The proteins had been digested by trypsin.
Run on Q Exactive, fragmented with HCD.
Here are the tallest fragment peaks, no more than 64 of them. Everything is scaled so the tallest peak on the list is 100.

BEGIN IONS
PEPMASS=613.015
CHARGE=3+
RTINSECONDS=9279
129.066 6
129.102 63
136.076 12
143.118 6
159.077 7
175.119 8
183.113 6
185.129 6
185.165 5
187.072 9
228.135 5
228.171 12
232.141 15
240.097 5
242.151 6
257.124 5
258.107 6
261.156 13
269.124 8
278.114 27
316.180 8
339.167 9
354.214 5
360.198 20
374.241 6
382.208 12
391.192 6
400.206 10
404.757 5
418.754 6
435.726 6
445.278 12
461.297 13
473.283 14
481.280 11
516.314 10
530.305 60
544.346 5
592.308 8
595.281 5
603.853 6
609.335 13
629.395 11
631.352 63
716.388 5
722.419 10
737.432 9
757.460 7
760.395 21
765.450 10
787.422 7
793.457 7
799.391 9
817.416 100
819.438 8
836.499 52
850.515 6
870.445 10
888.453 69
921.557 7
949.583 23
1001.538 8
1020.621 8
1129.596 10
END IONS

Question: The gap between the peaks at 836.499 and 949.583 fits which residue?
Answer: The distance between the peaks is 113.084, which fits the residue mass of leucine or isoleucine (L/I), 113.084.

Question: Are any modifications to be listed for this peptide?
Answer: The answer is no.

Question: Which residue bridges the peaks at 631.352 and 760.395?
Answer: That is a gap of 129.043, so it matches glutamate (E) (residue mass 129.043).

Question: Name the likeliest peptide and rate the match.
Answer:
1. VKPGNLVGAIAGETGLQGR (99%)

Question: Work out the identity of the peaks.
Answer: y1 = 175.12; y2 = 232.14; y3 = 360.20; y4 = 473.28; y5 = 530.31; y6 = 631.35; y6++ = 316.18; y7 = 760.40; y8 = 817.42; y9 = 888.45; y10 = 1001.54; y12 = 1129.60; b2 = 228.17; b9 = 836.50; b9++ = 418.75; b10 = 949.58; b11 = 1020.62; y8-H2O++ = 400.21; y9-H2O = 870.45; y9-H2O++ = 435.73; b4-NH3++ = 183.11; internal GA = 129.07; internal TG = 159.08; internal AI = 185.13; internal GE = 187.07; internal NL = 228.14; internal AGE-H2O = 240.10; internal LQ = 242.15; internal AGE = 258.11; internal PGN = 269.12; internal PGNL = 382.21; internal PGNLV = 481.28

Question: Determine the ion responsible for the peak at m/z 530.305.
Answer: Ion: y5. m/z: 530.305. Corresponds to the last 5 residues (GLQGR), charge 1+.

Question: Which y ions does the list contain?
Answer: y1, y2, y3, y4, y5, y6, y7, y8, y9, y10 and y12.

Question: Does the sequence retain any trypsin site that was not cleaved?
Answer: Missed cleavages: none.

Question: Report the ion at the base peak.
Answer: m/z 817.416 is assigned as y8, that is, the last 8 residues (GETGLQGR), charge 1+.